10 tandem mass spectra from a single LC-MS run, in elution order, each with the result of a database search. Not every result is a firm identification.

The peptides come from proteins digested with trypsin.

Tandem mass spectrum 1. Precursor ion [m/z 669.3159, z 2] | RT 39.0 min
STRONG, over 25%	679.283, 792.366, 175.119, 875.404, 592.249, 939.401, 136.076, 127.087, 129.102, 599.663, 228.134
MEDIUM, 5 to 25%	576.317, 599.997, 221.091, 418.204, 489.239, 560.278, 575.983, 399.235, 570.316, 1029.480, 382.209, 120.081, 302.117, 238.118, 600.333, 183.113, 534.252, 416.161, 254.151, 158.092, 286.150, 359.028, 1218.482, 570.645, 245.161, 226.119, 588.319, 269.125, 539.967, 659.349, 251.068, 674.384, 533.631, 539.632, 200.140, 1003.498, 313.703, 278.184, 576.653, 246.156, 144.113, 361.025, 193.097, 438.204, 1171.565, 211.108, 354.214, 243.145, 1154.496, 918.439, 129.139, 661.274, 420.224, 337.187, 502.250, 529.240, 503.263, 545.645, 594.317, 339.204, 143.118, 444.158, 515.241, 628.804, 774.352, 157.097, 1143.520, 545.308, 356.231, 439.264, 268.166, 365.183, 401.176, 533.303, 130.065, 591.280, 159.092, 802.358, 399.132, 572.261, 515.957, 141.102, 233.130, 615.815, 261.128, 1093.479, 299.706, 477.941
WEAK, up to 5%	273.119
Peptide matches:
1. INK[+43.0058]M[+15.9949]LSCAGADR - long shot, 35%
Peaks accounted for:
- y1, 175.119
- y4, 418.204
- y5, 489.239
- y6, 592.249
- y7, 679.283
- y8, 792.366
- y9, 939.401
- b2, 228.134
- b3, 399.235
- b5, 659.349
- y1-NH3, 158.092
- y2-NH3, 273.119
- y4-NH3, 401.176
- y7-H2O, 661.274
- y8-H2O, 774.352
- y9-CH4SO, 875.404
- y10-NH3, 1093.479
- b2-NH3, 211.108
- b3-NH3, 382.209
- b4-NH3, 529.240
- b6-NH3++, 365.183
- a2, 200.140

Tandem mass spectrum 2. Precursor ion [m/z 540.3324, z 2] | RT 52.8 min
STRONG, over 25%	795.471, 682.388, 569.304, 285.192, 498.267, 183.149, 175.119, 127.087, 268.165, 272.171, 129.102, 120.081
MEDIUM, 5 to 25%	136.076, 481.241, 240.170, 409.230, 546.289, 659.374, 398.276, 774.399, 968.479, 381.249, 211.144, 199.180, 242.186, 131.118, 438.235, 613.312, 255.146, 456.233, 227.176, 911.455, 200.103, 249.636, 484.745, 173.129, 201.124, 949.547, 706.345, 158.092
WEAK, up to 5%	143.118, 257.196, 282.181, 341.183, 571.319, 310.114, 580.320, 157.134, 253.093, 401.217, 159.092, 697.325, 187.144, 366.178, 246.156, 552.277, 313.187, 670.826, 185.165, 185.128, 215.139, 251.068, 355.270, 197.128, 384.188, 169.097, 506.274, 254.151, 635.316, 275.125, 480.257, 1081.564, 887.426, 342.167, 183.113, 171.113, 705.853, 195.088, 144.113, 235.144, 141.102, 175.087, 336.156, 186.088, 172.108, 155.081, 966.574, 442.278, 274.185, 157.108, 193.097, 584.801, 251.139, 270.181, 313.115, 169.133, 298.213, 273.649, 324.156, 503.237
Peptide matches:
1. IK[+43.0058]IIAPPER - very likely, 90%
Peaks accounted for:
- y1, 175.119
- y3, 401.217
- y4, 498.267
- y4++, 249.636
- y5, 569.304
- y6, 682.388
- y7, 795.471
- y8, 966.574
- b2, 285.192
- b3, 398.276
- y1-H2O, 157.108
- y1-NH3, 158.092
- y3-NH3, 384.188
- y4-H2O, 480.257
- y4-NH3, 481.241
- y5-NH3, 552.277
- y8-NH3, 949.547
- b2-NH3, 268.165
- b3-NH3, 381.249
- a2, 257.196
- int(AP-CO), 141.102
- int(IA-CO), 157.134
- int(AP), 169.097
- int(IA), 185.128
- int(II-CO), 199.180
- int(II), 227.176
- int(IAP), 282.181
- int(IIA), 298.213
- int(PPE), 324.156

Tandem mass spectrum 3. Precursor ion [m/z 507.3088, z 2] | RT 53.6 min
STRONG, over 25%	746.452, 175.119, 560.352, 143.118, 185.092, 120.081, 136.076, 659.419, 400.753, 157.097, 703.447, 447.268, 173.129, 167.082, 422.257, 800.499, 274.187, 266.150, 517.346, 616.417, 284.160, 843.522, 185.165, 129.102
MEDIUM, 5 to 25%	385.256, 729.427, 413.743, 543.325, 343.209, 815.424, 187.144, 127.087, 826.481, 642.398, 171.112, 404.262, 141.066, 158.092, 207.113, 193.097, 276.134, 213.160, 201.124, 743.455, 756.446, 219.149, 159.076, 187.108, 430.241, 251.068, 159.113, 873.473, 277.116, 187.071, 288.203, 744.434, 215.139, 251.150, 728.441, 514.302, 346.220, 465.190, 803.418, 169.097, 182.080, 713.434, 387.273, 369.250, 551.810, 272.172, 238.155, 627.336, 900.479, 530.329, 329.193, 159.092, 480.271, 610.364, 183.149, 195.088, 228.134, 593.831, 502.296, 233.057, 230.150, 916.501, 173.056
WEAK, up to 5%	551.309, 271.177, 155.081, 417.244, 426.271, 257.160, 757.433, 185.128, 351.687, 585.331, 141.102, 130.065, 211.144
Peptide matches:
1. GLPSVLTK[+43.0058]R - very likely, 90%
Peaks accounted for:
- y1, 175.119
- y2, 346.220
- y3, 447.268
- y4, 560.352
- y5, 659.419
- y6, 746.452
- y7++, 422.257
- b2, 171.112
- y1-NH3, 158.092
- y2-NH3, 329.193
- y3-NH3, 430.241
- y4-NH3, 543.325
- y5-NH3, 642.398
- y6-H2O, 728.441
- y6-NH3, 729.427
- y7-NH3, 826.481
- y7-NH3++, 413.743
- a2, 143.118
- int(PSV-H2O), 266.150
- int(PSV), 284.160

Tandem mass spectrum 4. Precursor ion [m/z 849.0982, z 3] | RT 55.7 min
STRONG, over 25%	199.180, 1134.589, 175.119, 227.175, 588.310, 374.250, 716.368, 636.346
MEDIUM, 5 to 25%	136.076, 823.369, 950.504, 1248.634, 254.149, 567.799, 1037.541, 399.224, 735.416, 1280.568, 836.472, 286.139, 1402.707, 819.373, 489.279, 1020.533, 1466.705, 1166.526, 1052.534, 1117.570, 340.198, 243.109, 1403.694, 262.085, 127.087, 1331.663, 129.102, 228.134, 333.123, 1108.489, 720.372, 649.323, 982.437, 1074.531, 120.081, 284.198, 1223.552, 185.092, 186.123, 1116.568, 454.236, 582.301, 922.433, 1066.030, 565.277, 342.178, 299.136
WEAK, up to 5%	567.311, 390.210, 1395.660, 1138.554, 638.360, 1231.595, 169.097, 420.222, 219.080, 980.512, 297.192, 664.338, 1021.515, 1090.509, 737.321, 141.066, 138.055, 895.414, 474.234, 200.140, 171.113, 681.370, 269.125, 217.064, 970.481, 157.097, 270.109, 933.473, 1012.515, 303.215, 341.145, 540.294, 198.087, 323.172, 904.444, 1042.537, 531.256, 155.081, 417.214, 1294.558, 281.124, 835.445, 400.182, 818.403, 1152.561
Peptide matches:
1. LIGDPAK[+43.0058]NQVAM[+15.9949]NPSNTVFDAKR - very likely, 90%
Peaks accounted for:
- y1, 175.119
- y2, 303.215
- y3, 374.250
- y4, 489.279
- y5, 636.346
- y6, 735.416
- y7, 836.472
- y8, 950.504
- y9, 1037.541
- y10, 1134.589
- y10++, 567.799
- y11, 1248.634
- y12, 1395.660
- y13, 1466.705
- y16++, 904.444
- b2, 227.175
- b3, 284.198
- b4, 399.224
- b6, 567.311
- b9, 980.512
- b10++, 540.294
- b12++, 649.323
- y8-NH3, 933.473
- y10-H2O, 1116.568
- y10-NH3, 1117.570
- y11-NH3, 1231.595
- y12-CH4SO, 1331.663
- y13-CH4SO, 1402.707
- a2, 199.180
- int(PS-CO), 157.097
- int(PA), 169.097
- int(IG), 171.113
- int(PS), 185.092
- int(AK), 200.140
- int(AM[+15.9949]), 219.080
- int(QV), 228.134
- int(NQ), 243.109
- int(M[+15.9949]N), 262.085
- int(GDP), 270.109
- int(NPS-H2O), 281.124
- int(IGD), 286.139
- int(NPS), 299.136
- int(AM[+15.9949]N), 333.123
- int(PAK[+43.0058]), 340.198
- int(GDPA), 341.145
- int(NQV), 342.178
- int(PSNT), 400.182
- int(PAK[+43.0058]NQ), 582.301
- int(PAK[+43.0058]NQV), 681.370
- imm. F, 120.081

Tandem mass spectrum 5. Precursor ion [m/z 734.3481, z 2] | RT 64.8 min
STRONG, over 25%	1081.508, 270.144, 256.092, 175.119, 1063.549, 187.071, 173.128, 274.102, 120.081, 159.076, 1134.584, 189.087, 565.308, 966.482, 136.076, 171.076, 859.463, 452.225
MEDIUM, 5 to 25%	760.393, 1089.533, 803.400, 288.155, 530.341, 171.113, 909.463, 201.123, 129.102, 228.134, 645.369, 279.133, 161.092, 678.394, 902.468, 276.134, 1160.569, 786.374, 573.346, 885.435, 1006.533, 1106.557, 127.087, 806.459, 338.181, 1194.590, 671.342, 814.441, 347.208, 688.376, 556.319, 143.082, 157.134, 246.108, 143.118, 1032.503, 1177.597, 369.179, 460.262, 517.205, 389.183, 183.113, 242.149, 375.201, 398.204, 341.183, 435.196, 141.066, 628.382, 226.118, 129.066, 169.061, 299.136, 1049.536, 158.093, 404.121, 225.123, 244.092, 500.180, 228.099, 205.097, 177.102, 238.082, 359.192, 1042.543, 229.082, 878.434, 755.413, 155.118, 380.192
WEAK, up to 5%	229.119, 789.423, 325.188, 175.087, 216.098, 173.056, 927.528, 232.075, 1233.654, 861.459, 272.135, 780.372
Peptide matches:
1. DASLN[+0.9840]GCQIINYR - very likely, 90%
Peaks accounted for:
- y1, 175.119
- y2, 338.181
- y3, 452.225
- y4, 565.308
- y5, 678.394
- y6, 806.459
- y7, 909.463
- y8, 966.482
- y9, 1081.508
- y10, 1194.590
- b2, 187.071
- b3, 274.102
- y1-NH3, 158.093
- y3-NH3, 435.196
- y6-NH3, 789.423
- b2-H2O, 169.061
- b3-H2O, 256.092
- b4-H2O, 369.179
- a2, 159.076
- a3, 246.108
- int(N[+0.9840]GCQ), 404.121
- imm. Y, 136.076

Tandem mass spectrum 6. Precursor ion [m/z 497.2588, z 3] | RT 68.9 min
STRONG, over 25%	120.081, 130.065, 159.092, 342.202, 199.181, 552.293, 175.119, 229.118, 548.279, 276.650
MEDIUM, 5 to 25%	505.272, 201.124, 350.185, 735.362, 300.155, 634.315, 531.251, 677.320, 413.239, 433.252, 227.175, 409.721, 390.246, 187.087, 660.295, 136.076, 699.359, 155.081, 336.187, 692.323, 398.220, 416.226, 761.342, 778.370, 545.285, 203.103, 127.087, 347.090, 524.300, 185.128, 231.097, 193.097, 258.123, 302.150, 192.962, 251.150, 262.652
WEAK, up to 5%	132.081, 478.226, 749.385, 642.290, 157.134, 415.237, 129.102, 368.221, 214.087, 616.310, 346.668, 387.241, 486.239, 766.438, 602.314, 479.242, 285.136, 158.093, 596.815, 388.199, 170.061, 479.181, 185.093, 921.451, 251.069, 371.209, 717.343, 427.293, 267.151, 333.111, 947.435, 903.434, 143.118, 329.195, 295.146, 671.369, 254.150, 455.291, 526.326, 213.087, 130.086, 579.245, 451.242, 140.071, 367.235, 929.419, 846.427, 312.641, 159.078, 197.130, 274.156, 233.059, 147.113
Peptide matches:
1. ILDLAWTEDSK[+43.0058]R - very likely, 90%
Peaks accounted for:
- y1, 175.119
- y3, 433.252
- y4, 548.279
- y5, 677.320
- y6, 778.370
- b2, 227.175
- b3, 342.202
- b4, 455.291
- b5, 526.326
- y1-NH3, 158.093
- y2-NH3, 329.195
- y3-H2O, 415.237
- y3-NH3, 416.226
- y4-NH3, 531.251
- y5-NH3, 660.295
- y6-NH3, 761.342
- a2, 199.181
- a4, 427.293
- int(DLA), 300.155
- int(LAW), 371.209
- int(LDLA), 413.239
- int(DLAW), 486.239
- imm. W, 159.092

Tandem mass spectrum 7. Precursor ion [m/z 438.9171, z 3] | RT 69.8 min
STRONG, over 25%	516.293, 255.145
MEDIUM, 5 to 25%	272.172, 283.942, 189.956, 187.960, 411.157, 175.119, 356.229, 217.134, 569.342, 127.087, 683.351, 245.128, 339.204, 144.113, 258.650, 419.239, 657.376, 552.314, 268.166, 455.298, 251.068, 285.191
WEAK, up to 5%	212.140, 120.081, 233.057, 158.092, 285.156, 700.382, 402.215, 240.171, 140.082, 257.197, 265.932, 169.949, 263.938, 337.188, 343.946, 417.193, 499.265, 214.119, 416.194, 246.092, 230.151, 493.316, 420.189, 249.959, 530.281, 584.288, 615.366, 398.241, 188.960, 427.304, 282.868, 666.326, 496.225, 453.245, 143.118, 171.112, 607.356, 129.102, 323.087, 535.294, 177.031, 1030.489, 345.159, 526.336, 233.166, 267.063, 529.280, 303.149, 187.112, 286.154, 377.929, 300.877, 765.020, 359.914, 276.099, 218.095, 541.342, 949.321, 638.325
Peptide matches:
1. K[+43.0058]LAVNMVPFPR - likely, 70%
2. [+43.0058]-KLAVNMVPFPR - long shot, 15%
Peaks accounted for, assuming the first:
- y1, 175.119
- y2, 272.172
- y3, 419.239
- y4, 516.293
- y4++, 258.650
- y5, 615.366
- b2, 285.191
- b3, 356.229
- b4, 455.298
- b5, 569.342
- b6, 700.382
- y1-NH3, 158.092
- y2-NH3, 255.145
- y3-NH3, 402.215
- y4-NH3, 499.265
- b2-NH3, 268.166
- b3-NH3, 339.204
- b5-NH3, 552.314
- b6-NH3, 683.351
- a1, 144.113
- a2, 257.197
- a4, 427.304
- int(AV-CO), 143.118
- int(AV), 171.112
- int(VN), 214.119
- int(PF-CO), 217.134
- int(NM-CO), 218.095
- int(PF), 245.128
- int(NM), 246.092
- int(AVN), 285.156
- int(VNM), 345.159
- int(LAVN), 398.241
- int(AVNM), 416.194
- imm. F, 120.081

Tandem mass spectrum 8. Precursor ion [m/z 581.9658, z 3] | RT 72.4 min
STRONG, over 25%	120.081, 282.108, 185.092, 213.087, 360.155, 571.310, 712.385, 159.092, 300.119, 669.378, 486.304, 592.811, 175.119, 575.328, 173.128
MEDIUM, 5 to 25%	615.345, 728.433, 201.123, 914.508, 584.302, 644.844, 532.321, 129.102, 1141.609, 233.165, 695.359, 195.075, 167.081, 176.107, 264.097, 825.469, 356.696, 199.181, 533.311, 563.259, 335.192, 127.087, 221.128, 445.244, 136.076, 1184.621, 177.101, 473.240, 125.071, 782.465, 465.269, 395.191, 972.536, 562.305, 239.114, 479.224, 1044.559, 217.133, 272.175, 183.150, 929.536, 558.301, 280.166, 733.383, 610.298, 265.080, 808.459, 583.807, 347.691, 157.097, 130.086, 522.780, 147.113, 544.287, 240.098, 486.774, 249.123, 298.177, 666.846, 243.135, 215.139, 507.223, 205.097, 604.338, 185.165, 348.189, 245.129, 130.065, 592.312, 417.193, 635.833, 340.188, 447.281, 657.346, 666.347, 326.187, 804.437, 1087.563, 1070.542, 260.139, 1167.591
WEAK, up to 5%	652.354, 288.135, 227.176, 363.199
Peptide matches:
1. DPSLFPDFIHTQK[+43.0058]R - very likely, 90%
Peaks accounted for:
- y1, 175.119
- y4, 575.328
- y5, 712.385
- y5++, 356.696
- y6, 825.469
- y7, 972.536
- y7++, 486.774
- y8, 1087.563
- y8++, 544.287
- y9, 1184.621
- y9++, 592.811
- y10++, 666.347
- b2, 213.087
- b3, 300.119
- y4-NH3, 558.301
- y5-NH3, 695.359
- y5-H2O++, 347.691
- y8-NH3, 1070.542
- y9-NH3, 1167.591
- y9-H2O++, 583.807
- y9-NH3++, 584.302
- y10-H2O++, 657.346
- b2-H2O, 195.075
- b3-H2O, 282.108
- b4-H2O, 395.191
- a2, 185.092
- int(SL-CO), 173.128
- int(SL), 201.123
- int(FP-CO), 217.133
- int(HT), 239.114
- int(FP), 245.129
- int(PSL-H2O), 280.166
- int(PSL), 298.177
- int(FPD), 360.155
- int(PSLF), 445.244
- int(LFPD), 473.240
- int(FPDF), 507.223
- int(PDFIH), 610.298
- imm. F, 120.081
- y10++ iso1, 666.846

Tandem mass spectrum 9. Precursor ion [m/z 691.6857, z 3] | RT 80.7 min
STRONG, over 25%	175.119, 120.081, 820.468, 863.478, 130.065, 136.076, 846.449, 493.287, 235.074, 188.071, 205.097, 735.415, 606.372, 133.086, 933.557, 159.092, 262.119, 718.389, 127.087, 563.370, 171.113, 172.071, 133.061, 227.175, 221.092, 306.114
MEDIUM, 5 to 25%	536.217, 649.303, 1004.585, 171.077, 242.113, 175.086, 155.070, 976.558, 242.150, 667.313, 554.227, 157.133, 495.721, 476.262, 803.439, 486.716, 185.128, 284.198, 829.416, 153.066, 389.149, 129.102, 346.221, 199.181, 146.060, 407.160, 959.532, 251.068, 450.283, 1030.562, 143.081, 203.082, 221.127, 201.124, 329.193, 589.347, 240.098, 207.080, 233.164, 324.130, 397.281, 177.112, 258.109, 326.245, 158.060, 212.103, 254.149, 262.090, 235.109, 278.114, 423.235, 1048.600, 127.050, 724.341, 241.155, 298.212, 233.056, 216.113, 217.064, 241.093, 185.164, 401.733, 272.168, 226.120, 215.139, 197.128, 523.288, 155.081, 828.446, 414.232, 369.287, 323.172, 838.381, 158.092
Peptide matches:
1. M[+15.9949]SATFIGNSTAIQELFK[+43.0058]R - very likely, 90%
Peaks accounted for:
- y1, 175.119
- y2, 346.221
- y3, 493.287
- y4, 606.372
- y5, 735.415
- y6, 863.478
- y7, 976.558
- b2, 235.074
- b3, 306.114
- b4, 407.160
- b5, 554.227
- b6, 667.313
- b7, 724.341
- b8, 838.381
- y1-NH3, 158.092
- y2-NH3, 329.193
- y3-NH3, 476.262
- y4-NH3, 589.347
- y5-NH3, 718.389
- y6-NH3, 846.449
- y6-H2O++, 423.235
- y7-NH3, 959.532
- y8-NH3, 1030.562
- b2-CH4SO, 171.077
- b2-H2O, 217.064
- b3-CH4SO, 242.113
- b4-H2O, 389.149
- b5-H2O, 536.217
- b6-H2O, 649.303
- a2, 207.080
- a3, 278.114
- int(TAIQ), 414.232
- imm. F, 120.081

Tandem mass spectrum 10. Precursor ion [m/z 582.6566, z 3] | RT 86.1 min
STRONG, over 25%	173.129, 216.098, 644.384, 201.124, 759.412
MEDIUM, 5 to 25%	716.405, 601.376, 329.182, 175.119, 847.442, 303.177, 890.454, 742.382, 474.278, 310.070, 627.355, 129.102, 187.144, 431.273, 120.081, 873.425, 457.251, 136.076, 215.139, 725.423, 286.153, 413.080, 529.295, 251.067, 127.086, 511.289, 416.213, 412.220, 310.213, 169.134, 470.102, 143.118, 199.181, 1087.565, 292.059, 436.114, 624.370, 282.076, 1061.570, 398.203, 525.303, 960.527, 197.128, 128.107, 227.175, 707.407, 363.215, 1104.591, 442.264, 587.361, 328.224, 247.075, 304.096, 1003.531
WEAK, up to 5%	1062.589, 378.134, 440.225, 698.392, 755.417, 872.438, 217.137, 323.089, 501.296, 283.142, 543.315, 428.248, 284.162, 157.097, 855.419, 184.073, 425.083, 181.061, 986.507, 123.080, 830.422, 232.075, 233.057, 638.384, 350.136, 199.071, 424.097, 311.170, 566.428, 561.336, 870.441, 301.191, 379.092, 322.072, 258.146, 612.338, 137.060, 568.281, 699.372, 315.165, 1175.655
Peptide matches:
1. TVSQLLTLMDGLK[+43.0058]QR - very likely, 85%
Peaks accounted for:
- y1, 175.119
- y2, 303.177
- y3, 474.278
- y4, 587.361
- y5, 644.384
- y6, 759.412
- y7, 890.454
- y8, 1003.531
- y9, 1104.591
- b2, 201.124
- b4, 416.213
- b5, 529.295
- y2-NH3, 286.153
- y3-NH3, 457.251
- y5-NH3, 627.355
- y6-NH3, 742.382
- y7-H2O, 872.438
- y7-NH3, 873.425
- y8-NH3, 986.507
- y9-NH3, 1087.565
- b4-H2O, 398.203
- b5-H2O, 511.289
- b6-H2O, 624.370
- b7-H2O, 725.423
- a2, 173.129
- int(LT-CO), 187.144
- int(LT-H2O), 197.128
- int(LL-CO), 199.181
- int(LT), 215.139
- int(SQ), 216.098
- int(LL), 227.175
- int(MD), 247.075
- int(MDG), 304.096
- int(LLT-H2O), 310.213
- int(SQL-H2O), 311.170
- int(VSQ), 315.165
- int(LLT), 328.224
- int(SQL), 329.182
- int(VSQL), 428.248
- int(SQLL), 442.264